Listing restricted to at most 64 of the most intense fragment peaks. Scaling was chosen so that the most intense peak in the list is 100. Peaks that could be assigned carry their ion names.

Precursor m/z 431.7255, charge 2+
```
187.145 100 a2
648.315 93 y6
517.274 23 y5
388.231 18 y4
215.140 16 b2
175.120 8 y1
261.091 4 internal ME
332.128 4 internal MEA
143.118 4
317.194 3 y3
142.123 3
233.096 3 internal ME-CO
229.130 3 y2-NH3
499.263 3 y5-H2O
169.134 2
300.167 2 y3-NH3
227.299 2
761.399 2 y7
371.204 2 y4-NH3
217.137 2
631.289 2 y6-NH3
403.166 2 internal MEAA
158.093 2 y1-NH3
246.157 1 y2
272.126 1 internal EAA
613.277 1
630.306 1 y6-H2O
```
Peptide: TIMEAAAR - firm, 99%
PTMs: none | Chemical formula: C35H63N11O12S | Calculated monoisotopic mass: 861.4378 Da | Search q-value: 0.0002 | Residues the ladder does not order: none

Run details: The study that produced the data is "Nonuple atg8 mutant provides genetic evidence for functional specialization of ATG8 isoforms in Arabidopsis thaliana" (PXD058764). Sampled organism(s): Arabidopsis thaliana. Digest: trypsin. MS2 spectra: HCD, acquired on Orbitrap Exploris 480.